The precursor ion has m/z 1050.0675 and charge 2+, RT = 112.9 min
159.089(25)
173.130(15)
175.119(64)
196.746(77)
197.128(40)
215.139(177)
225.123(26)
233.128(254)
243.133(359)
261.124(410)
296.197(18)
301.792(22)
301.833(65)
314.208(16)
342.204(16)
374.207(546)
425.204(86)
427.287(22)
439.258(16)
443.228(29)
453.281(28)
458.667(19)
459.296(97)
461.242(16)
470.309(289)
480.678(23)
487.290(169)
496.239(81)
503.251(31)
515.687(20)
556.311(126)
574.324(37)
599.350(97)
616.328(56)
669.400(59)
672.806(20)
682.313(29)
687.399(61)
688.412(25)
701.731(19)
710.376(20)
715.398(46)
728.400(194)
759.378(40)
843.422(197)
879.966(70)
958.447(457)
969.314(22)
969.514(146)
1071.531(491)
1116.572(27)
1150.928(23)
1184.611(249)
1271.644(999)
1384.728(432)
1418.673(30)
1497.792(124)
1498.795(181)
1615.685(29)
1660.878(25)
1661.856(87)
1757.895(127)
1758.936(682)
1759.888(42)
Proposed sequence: ELVPYLISLLDDEEPVVR - 0.99
Elemental formula: C96H155N21O31 | Calculated mass: 2098.1198 Da | Bond coverage: 13 of 17 | Protein: Importin N-terminal domain-containing protein (SMACR_02551, A0A8S8ZGY0)
Peak identities:
ion	m/z
y1	175.119
int(VP)	197.128
a2	215.139
b2-H2O	225.123
int(PY-CO)	233.128
b2	243.133
int(PY)	261.124
int(PVV)	296.197
a3	314.208
b3	342.204
int(PYL)	374.207
b4	439.258
y4-NH3	453.281
y4	470.309
int(PYLI)	487.290
int(PYLIS)	574.324
y5	599.350
y6-H2O	710.376
b6	715.398
y6	728.400
y7	843.422
y8	958.447
y9	1071.531
y10	1184.611
y11	1271.644
y12	1384.728
y14	1660.878

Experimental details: Origin (species): Sordaria macrospora. Sample conditions: strain: R19027 (wild type); genotype: wild type; genome: PRJNA391581; material: mycelium; time: 7 days; medium: BMM liquid medium; method: trypsin digestion, pH 8. Digestion of the proteins employed trypsin.